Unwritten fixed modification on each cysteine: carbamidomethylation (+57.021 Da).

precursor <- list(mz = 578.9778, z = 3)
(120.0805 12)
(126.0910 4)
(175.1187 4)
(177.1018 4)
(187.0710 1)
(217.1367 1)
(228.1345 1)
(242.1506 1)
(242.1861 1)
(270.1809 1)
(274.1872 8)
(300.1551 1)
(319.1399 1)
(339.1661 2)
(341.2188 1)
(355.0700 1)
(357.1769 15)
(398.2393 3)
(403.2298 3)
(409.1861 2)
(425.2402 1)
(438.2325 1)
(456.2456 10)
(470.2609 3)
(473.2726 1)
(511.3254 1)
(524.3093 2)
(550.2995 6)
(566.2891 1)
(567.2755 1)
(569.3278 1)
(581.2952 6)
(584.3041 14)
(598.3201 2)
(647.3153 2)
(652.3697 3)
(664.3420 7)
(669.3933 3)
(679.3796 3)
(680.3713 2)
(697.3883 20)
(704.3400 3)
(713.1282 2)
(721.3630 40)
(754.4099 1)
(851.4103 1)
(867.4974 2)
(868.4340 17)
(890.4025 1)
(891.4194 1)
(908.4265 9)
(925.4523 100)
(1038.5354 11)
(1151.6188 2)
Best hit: GEK[Acetyl]VQLIGFGNFEVR (0.90)
Mods: acetylation on K3
Molecular formula: C79H123N21O23
Calculated monoisotopic mass: 1733.9101 Da
Bonds covered: 13 of 14
Residues the ladder does not order: G1-E2
What each peak is: 120.0805 immonium F, 126.0910 immonium K(ac)-NH3, 175.1187 y_1, 187.0710 b_2, 228.1345 internal VQ, 242.1506 internal QL, 242.1861 internal K[Acetyl]V-CO, 270.1809 internal K[Acetyl]V, 274.1872 y_2, 300.1551 internal EK[Acetyl], 319.1399 internal FGN, 339.1661 b_3-H2O, 341.2188 internal VQL, 357.1769 b_3, 398.2393 internal K[Acetyl]VQ, 403.2298 y_3, 438.2325 b_4-H2O, 456.2456 b_4, 511.3254 internal K[Acetyl]VQL, 550.2995 y_4, 566.2891 b_5-H2O, 567.2755 b_5-NH3, 584.3041 b_5, 647.3153 y_5-NH3, 664.3420 y_5, 669.3933 a_6, 679.3796 b_6-H2O, 697.3883 b_6, 704.3400 y_6-NH3, 721.3630 y_6, 851.4103 y_7-NH3, 867.4974 b_8, 868.4340 y_7, 908.4265 y_8-NH3, 925.4523 y_8, 1038.5354 y_9, 1151.6188 y_10

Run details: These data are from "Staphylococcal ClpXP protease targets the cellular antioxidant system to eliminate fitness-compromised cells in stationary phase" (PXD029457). The sample was sourced from Staphylococcus aureus. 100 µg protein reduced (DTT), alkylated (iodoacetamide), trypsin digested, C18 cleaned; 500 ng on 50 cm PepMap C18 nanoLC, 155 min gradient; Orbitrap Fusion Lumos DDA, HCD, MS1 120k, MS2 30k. enzyme=trypsin. Instrument for these spectra: Orbitrap Fusion Lumos.